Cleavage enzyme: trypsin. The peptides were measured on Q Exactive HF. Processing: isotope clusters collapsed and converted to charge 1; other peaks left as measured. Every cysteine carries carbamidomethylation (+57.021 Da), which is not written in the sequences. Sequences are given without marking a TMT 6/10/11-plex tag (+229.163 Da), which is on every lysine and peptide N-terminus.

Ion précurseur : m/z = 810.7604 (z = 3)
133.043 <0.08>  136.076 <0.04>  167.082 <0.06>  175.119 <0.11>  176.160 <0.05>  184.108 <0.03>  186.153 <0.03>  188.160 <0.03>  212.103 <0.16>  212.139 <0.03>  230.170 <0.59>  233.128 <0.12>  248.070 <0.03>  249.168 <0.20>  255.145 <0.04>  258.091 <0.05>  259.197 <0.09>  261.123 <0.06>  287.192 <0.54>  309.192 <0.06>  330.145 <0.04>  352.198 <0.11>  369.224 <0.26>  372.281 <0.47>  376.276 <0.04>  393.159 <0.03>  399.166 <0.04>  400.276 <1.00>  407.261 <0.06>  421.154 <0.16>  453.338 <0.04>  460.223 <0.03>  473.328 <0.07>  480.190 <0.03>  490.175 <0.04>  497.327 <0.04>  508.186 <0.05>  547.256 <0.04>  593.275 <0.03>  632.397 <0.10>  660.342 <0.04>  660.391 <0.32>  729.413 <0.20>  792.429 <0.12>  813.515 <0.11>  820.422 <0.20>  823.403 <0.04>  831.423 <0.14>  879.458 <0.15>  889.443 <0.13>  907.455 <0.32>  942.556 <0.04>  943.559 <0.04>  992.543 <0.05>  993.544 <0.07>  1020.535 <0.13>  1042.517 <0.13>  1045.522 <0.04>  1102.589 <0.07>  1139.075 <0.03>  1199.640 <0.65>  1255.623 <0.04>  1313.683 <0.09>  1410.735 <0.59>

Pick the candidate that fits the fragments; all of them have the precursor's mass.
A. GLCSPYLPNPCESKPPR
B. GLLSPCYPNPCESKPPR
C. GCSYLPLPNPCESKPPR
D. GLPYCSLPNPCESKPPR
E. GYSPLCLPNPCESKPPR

Answer: D
Looking at matched b and y ions, we get 13 for A, 12 for B, 13 for C, 16 for D and 12 for E.

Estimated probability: 99%
Fragment matches: b2 400.28, y8 1199.64, cleaved tag 230.17, y10 1410.74, b1 287.19, a2 372.28, b6 907.46, b4 660.39, y3 369.22, b5 820.42, internal-PN 212.10, internal-PYC 421.15, a6 879.46, internal-PCESK 831.42, b6-H2O 889.44, b7 1020.54, a5 792.43, internal-PY-CO 233.13, y1 175.12, y5 813.52, y3-NH3 352.20, a4 632.40, a1 259.20, y9 1313.68, C(cam) immonium 133.04, y7 1102.59, a7 13C 993.54, y5++ 407.26, internal-PY 261.12, a7 992.54, internal-PC 258.09, internal-PYCS 508.19, Y immonium 136.08, y6 13C 943.56, y2-NH3 255.15, b3 497.33, y6 942.56, internal-PN-CO 184.11, internal-CS 248.07